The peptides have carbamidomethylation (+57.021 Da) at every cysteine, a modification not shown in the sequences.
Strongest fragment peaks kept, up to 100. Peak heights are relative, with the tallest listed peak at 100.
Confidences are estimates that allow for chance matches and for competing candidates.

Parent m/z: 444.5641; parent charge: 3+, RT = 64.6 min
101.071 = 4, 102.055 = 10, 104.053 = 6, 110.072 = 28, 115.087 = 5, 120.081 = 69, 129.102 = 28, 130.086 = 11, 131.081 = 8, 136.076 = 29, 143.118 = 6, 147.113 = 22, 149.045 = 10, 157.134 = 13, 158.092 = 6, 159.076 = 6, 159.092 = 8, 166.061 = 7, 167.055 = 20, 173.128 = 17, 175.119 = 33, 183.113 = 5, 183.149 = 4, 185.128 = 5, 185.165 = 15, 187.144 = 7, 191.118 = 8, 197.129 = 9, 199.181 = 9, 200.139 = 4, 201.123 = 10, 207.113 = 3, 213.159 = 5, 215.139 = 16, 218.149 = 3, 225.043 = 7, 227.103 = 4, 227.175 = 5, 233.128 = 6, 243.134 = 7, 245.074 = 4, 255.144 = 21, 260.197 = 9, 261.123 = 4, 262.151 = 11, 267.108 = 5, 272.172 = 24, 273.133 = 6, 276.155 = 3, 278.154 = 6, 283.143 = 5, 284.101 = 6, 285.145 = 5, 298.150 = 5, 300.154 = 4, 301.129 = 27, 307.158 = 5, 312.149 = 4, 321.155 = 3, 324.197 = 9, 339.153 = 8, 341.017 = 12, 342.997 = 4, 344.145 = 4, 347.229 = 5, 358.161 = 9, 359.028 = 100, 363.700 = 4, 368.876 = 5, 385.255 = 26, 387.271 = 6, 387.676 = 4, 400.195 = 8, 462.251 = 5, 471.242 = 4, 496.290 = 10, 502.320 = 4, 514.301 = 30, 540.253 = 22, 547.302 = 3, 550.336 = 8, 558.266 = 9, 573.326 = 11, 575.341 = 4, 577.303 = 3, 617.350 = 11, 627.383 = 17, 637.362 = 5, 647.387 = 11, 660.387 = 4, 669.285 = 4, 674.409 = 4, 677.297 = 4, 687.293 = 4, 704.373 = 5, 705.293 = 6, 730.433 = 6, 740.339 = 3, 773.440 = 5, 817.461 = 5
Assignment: YHVGTM[Oxidation]IEIPR 0.99
Molecular formula: C59H94N16O17S
Precursor mass error: +0.1 ppm
Explained intensity: 31%
Stretches of unproven order: Y1-H2, G4-T5
Ion assignments: 102.055 E immonium | 104.053 M immonium | 110.072 H immonium | 136.076 Y immonium | 158.092 y1-NH3 | 175.119 y1 | 255.144 y2-NH3 | 272.172 y2 | 273.133 a2 | 301.129 b2 | 344.145 b6-H2O++ | 385.255 y3 | 400.195 b3 | 496.290 y4-H2O | 514.301 y4 | 540.253 b5-H2O | 558.266 b5 | 627.383 y5 | 687.293 b6-H2O

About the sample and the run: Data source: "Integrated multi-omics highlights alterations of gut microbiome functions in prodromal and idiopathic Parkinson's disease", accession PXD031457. Fecal proteins reduced (DTT), alkylated (iodoacetamide), SP3 bead clean-up, trypsin digestion, two peptide elution fractions; nanoLC on Acclaim PepMap C18 coupled via TriVersa NanoMate to Q Exactive HF, full MS 350-1550 m/z at 120,000 resolution, label-free. Digestion was done with trypsin. Instrument: Q Exactive HF.